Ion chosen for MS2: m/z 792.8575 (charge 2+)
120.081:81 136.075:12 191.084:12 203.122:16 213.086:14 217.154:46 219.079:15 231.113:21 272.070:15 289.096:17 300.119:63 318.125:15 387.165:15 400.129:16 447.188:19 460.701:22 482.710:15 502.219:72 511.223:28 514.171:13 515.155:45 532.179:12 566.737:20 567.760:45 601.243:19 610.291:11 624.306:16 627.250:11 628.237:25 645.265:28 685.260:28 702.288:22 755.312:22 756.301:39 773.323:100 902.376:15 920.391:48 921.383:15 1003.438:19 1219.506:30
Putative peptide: QC(cam)QDLGAFTESMVV
Match confidence: 0.99
Modifications: carbamidomethylation on C2
Theoretical neutral mass: 1583.6960 Da
Explained intensity: 60%
Bond coverage: 7 of 13
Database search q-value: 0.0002
Protein's organism: Homo sapiens
Termini: one end was not made by the enzyme
Order not fixed by the main ion series: Q1-C2, Q3-D4, T9-M12
Ion assignments: 217.15 is y2, 289.10 is b2, 532.18 is b4, 645.27 is b5, 702.29 is b6, 773.32 is b7, 920.39 is b8, 272.07 is b2-NH3, 400.13 is b3-NH3, 514.17 is b4-H2O, 515.16 is b4-NH3, 627.25 is b5-H2O, 628.24 is b5-NH3, 685.26 is b6-NH3, 755.31 is b7-H2O, 756.30 is b7-NH3, 902.38 is b8-H2O, 1219.51 is b11-H2O, 191.08 is SM-CO internal, 219.08 is SM internal, 447.19 is ESMV internal, 120.08 is immonium F

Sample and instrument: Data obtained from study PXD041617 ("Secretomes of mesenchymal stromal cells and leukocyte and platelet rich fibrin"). Species sampled: Homo sapiens. The study compares the secreted proteome of human bone marrow mesenchymal stromal cells with that of leukocyte- and platelet-rich fibrin, an established growth-factor therapy, in the context of wound healing and regeneration. Conditioned media from three donors per group were analysed by label-free quantitative proteomics, with an additional pooled sample per group. Experimental condition: material: L-PRF conditioned medium; extract: conditioned medium, 3 kDa ultrafiltration. The digestion used trypsin. The instrument in this experiment was LTQ Orbitrap Elite; ions were fragmented by HCD.